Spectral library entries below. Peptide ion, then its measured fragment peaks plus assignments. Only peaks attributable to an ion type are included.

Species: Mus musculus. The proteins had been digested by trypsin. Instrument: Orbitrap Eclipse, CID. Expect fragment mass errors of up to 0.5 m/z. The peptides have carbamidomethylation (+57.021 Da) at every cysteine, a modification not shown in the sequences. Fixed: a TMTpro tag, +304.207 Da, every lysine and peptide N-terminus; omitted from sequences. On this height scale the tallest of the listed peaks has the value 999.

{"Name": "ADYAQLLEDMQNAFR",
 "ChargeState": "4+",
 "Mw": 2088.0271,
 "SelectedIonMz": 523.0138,
 "productMz": [376.15,393.21,491.29,505.94,507.37,540.45,562.39,604.87,619.19,635.36,636.29,654.25,662.64,682.85,727.94,853.40,881.34],
 "intensity": [268,253,89,235,534,169,999,319,483,63,102,378,391,340,219,268,116],
 "annotation": ["b1","y3","b2","y8++","y4","b7++","y9++","b8++","y10++","y5","b3-H2O","b3","b9++","y11++","b10++","b5","y7"]}
Estimated probability: 99%

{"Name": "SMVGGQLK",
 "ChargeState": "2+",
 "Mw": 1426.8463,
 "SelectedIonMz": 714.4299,
 "productMz": [364.30,392.33,451.39,495.28,523.31,564.40,594.25,622.37,623.25,674.53,679.45,705.83,736.43,749.48,806.49,807.41,864.54,865.54,905.65,906.65,959.53,977.49,978.31,1036.61],
 "intensity": [34,264,466,29,280,258,100,593,95,26,999,320,84,199,999,66,398,27,409,30,30,421,73,376],
 "annotation": ["a1","b1","y1","a2","b2","y2","a3","b3","b3 13C","y3-H2O","b4","precursor-H2O++","b5","y4","y5","y5 13C","b6","b6 13C","y6","y6 13C","b7-H2O","b7","b7 13C","y7"]}
Estimated probability: 99%

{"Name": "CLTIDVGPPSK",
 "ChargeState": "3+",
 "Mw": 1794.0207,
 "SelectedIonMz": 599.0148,
 "productMz": [366.90,395.35,444.98,451.40,452.59,503.99,532.54,635.42,732.46,733.50,789.41,790.45,907.50,908.52,1006.65,1007.59,1063.58,1064.58],
 "intensity": [999,277,88,138,34,132,281,132,141,68,83,35,98,36,126,97,327,222],
 "annotation": ["y4++","y5++","y6++","y1","y1 13C","b6++","b7++","y3","y4","y4 13C","y5","y5 13C","b5","b5 13C","b6","b6 13C","b7","b7 13C"]}
Estimated probability: 99%